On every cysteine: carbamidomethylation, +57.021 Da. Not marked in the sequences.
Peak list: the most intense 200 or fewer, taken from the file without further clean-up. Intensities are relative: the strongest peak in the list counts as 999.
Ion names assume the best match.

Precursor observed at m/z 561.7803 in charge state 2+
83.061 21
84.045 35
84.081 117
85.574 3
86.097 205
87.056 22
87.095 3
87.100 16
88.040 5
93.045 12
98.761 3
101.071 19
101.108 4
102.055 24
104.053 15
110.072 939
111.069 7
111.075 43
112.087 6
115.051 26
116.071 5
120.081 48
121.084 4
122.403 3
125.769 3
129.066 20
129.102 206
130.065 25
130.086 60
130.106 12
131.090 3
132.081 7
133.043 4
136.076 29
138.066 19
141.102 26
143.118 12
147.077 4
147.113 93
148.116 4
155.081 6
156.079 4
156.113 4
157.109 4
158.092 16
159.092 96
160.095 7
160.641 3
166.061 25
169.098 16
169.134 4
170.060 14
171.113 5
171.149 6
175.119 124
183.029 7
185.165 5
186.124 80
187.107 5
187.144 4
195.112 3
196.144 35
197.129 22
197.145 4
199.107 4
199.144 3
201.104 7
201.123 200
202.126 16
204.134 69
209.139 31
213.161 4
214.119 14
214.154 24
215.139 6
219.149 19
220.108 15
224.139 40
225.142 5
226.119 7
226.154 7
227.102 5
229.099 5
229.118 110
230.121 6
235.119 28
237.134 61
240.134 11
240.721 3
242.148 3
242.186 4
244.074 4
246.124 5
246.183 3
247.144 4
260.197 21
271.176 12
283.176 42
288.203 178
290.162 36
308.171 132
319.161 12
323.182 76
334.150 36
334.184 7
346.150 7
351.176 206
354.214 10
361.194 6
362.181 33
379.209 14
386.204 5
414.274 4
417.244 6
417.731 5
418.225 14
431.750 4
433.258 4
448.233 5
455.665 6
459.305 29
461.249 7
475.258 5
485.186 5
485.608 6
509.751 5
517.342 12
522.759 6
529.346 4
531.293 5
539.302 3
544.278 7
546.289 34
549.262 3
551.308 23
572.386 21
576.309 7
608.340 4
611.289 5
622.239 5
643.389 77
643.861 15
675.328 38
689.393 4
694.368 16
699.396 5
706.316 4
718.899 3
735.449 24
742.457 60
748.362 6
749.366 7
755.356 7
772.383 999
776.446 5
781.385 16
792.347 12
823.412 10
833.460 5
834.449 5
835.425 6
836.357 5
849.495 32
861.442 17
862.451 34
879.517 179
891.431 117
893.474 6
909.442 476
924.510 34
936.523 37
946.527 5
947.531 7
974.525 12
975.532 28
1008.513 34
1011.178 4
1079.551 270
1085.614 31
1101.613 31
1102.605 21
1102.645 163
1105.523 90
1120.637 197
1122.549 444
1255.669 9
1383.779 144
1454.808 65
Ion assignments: 175.119 is y1; 288.203 is y2; 417.244 is y3; 546.289 is y4; 675.328 is y5; 772.383 is y6; 909.442 is y7; 1008.513 is y8; 115.051 is b1; 214.119 is b2; 351.176 is b3; 448.233 is b4; 706.316 is b6; 157.109 is y1-18; 158.092 is y1-17; 271.176 is y2-17; 755.356 is y6-17; 891.431 is y7-18; 87.056 is a1; 186.124 is a2; 323.182 is a3; 1122.549 is prec; 199.107 is int(PE-28); 209.139 is int(VH-28); 227.102 is int(PE); 235.119 is int(HP); 237.134 is int(VH); 485.186 is int(PEEE); 84.045 is imm(E-18); 86.097 is imm(L/I); 102.055 is imm(E); 110.072 is imm(H); 112.087 is imm(R-17); 87.100 is imm(L/I) isotope; 111.075 is imm(H) isotope
Interpretation: (carb)-AVHPEEELR
Probability: 0.80
Lower-ranked matches: something else - 0.20
Observed mass: 1121.546 Da

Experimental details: Sample origin: Nematostella vectensis. For digestion, trypsin was used. Data acquired on Q Exactive. Fragment m/z values are singly charged equivalents where a charge could be assigned, and as recorded otherwise.